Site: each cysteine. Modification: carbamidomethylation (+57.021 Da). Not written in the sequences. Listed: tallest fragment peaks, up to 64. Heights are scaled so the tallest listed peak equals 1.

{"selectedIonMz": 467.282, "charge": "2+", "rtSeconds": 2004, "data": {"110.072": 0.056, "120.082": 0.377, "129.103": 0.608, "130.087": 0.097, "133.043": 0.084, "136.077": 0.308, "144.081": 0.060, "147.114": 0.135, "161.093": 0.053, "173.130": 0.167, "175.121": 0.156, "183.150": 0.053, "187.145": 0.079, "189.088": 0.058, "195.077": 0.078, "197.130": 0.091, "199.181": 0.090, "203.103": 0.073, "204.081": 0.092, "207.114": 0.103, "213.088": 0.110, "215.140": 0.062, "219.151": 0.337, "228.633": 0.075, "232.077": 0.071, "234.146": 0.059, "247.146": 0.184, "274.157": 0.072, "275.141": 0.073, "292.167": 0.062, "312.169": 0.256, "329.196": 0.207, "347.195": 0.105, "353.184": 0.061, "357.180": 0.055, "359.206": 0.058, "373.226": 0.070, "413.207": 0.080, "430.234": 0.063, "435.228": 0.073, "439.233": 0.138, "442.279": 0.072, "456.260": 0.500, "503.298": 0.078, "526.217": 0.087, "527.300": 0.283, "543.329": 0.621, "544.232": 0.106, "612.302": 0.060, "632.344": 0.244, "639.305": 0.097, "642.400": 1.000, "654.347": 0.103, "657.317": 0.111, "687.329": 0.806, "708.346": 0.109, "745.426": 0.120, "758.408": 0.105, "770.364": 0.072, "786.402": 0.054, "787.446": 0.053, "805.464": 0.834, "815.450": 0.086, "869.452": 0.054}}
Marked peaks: 175.121 -> y1, 329.196 -> y3, 442.279 -> y4, 543.329 -> y5, 642.400 -> y6, 805.464 -> y7, 292.167 -> b2, 312.169 -> y3-NH3, 787.446 -> y7-H2O, 274.157 -> b2-H2O, 275.141 -> b2-NH3, 373.226 -> b3-H2O, 136.077 -> imm Y
Sequences that fit:
1) KYVTLPGR [0.99]
Modified residues: none | Formula: C43H72N12O11 | Share of listed intensity explained: 35% | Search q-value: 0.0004 | Observed mass: 932.549 Da

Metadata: Enzyme: trypsin. How were the spectra acquired? On Orbitrap Fusion Lumos, using HCD.